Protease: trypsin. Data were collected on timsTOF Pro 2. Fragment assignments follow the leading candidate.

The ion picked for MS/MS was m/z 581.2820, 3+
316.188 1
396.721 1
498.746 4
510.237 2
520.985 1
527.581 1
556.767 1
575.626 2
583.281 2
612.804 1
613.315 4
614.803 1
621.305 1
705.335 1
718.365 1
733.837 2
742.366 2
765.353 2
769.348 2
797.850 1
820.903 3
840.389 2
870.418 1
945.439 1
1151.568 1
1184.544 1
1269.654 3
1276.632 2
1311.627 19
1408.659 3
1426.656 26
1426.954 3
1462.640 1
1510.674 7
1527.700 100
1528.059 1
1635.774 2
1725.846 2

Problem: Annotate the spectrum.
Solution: 316.188 b3; 498.746 y8++; 583.281 y5; 612.804 y10++; 613.315 b6-H2O; 820.903 y14++; 840.389 y7; 1311.627 y11; 1408.659 y12-H2O; 1426.656 y12; 1510.674 y13-NH3; 1527.700 y13

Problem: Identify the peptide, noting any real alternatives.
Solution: TLTN[Deamidated]SLDREQASSYR
Match probability: 0.98

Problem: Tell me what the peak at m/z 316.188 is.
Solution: The ion observed at m/z 316.188 is b3. It represents the first 3 residues (TLT), charge 1+.

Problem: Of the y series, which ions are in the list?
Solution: y5, y7, y8, y10, y11, y12, y13 and y14.

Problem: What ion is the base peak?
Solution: m/z 1527.700 is assigned as y13, that is, the last 13 residues (TNSLDREQASSYR), charge 1+.

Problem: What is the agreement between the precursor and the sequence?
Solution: Compared with the calculated m/z (581.2832), the error amounts to -2.1 ppm.